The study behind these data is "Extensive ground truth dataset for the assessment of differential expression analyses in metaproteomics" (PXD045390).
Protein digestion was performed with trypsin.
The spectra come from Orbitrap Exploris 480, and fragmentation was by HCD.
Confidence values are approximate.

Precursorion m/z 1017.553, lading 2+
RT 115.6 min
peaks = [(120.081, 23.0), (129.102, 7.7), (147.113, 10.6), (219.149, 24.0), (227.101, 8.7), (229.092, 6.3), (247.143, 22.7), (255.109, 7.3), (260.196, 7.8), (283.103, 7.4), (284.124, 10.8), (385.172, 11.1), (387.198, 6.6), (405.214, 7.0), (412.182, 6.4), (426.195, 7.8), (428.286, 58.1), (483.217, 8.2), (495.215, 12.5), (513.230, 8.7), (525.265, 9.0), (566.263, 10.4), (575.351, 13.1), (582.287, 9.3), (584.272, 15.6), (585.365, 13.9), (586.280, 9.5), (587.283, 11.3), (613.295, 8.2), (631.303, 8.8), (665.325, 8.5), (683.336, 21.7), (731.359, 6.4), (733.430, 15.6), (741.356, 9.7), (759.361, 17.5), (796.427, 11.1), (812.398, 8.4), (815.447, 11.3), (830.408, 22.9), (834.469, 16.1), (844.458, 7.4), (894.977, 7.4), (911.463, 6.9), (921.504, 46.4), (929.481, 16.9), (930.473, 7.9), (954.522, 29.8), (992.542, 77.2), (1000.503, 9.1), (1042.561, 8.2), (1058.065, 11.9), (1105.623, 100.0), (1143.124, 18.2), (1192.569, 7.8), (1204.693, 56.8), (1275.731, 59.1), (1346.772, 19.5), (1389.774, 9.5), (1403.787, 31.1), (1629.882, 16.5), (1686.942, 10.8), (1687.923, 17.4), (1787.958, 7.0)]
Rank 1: FVTGPEGAAVIASTGTFPALK
Probability: 99%
Alternatives: none found
PTMs: none; Chemical formula: C94H148N22O28; Monoisotopic mass: 2033.0833 Da; Explained intensity: 72%; Bond coverage: 15 of 20; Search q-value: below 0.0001
Fragment matches:
ion	m/z
imm(F)	120.081
y1-H2O	129.102
y1	147.113
a2	219.149
internal PE	227.101
b2	247.143
y2	260.196
internal GPE	284.124
internal TGPE	385.172
b4-H2O	387.198
b4	405.214
internal PEGAA	426.195
y4	428.286
internal PEGAAV	525.265
y5	575.351
b6-H2O	613.295
b6	631.303
y7	733.430
b8-H2O	741.356
b8	759.361
b9-H2O	812.398
y17 2+	815.447
b9	830.408
y8	834.469
b10-H2O	911.463
y9	921.504
b10	929.481
y10	992.542
b11	1042.561
y11	1105.623
y12	1204.693
y13	1275.731
y14	1346.772
y15	1403.787
y17	1629.882
y19	1787.958